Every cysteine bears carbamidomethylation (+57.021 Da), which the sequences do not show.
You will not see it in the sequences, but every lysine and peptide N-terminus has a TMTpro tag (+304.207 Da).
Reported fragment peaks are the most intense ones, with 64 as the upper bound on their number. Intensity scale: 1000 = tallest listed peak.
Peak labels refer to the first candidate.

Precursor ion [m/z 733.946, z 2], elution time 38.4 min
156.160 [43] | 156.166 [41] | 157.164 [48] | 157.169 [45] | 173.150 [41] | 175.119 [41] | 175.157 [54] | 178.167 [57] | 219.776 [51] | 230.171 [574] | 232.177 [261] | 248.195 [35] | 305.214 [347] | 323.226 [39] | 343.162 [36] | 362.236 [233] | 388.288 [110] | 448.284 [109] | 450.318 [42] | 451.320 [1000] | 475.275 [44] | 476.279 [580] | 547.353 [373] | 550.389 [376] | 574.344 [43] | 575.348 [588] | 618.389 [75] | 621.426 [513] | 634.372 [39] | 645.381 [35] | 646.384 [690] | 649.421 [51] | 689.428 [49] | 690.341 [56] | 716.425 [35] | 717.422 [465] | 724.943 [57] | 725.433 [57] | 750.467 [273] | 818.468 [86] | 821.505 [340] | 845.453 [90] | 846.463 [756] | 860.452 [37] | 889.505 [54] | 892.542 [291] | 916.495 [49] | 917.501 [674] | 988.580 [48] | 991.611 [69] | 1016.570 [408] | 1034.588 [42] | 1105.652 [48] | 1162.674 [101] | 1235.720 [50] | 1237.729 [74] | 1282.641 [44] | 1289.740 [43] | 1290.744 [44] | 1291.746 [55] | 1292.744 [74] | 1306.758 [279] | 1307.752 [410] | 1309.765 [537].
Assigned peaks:
- y1, 451.32
- b6, 846.46
- b4, 646.38
- b7, 917.50
- b3, 575.35
- b2, 476.28
- y3, 621.43
- b5, 717.42
- b8, 1016.57
- y2, 550.39
- a3, 547.35
- whole tag, 305.21
- y5, 821.51
- y6, 892.54
- y4, 750.47
- b1, 362.24
- a2, 448.28
- a6, 818.47
- a4, 618.39
- y7, 991.61
- parent-NH3 2+, 725.43
- parent-H2O 2+, 724.94
- a7, 889.51
- a5, 689.43
- a8, 988.58
- y8, 1105.65
- int(AAEA), 343.16
Top hit: GNVAAEAVK (99%)
PTMs: only the fixed ones; Cleavages seen: 8 of 8; Observed mass: 1465.877 Da; Order not shown by the fragments: none

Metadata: Source organism: Arabidopsis thaliana. Sample details: material: seedlings; medium: MS solid medium. The digest was prepared with trypsin. Acquisition: HCD on Q Exactive HF.